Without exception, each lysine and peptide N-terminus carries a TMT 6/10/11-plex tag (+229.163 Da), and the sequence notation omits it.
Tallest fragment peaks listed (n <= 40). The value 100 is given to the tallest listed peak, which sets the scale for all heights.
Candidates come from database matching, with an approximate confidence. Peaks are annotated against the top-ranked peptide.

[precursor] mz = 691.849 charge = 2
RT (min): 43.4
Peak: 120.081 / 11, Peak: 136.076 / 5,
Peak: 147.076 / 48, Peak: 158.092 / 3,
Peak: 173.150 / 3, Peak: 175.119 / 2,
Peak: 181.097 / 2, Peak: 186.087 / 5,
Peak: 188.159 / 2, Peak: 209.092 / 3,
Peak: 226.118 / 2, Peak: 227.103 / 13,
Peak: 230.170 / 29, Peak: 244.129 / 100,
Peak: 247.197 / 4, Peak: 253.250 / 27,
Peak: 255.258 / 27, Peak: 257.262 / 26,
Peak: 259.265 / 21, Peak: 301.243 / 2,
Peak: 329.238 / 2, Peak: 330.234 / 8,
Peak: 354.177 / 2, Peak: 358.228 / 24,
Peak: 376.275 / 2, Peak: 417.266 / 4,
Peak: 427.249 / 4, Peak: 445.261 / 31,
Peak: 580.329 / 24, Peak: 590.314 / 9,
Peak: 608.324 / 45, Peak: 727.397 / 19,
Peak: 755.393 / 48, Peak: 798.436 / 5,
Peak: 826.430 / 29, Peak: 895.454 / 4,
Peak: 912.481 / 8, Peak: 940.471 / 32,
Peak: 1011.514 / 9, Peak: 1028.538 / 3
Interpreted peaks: 147.076 y1; 244.129 y2; 358.228 b1; 445.261 b2; 608.324 b3; 755.393 b4; 826.430 b5; 940.471 b6; 1011.514 b7; 226.118 y2-H2O; 227.103 y2-NH3; 354.177 y3-H2O; 427.249 b2-H2O; 590.314 b3-H2O; 330.234 a1; 417.266 a2; 580.329 a3; 727.397 a4; 798.436 a5; 912.481 a6; 158.092 internal AN-CO; 186.087 internal AN; 120.081 Imm-F; 136.076 Imm-Y; 230.170 whole tag
Candidate: QSYFANAQPQ - almost certain
Elemental formula: C59[13C]4H92N15[15N]O19
Theoretical neutral mass: 1381.6829 Da
Matched intensity: 80%
Bond coverage: 9 of 9
Neutral mass: 1381.683 Da
Cleavage: one end was not made by the enzyme
Residues whose order the peaks leave open: none

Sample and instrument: Sample: Lathyrus oleraceus subsp. oleraceus. Recorded for this sample: material: seed protein isolate. Protease for the digest: trypsin. The instrument was Q Exactive.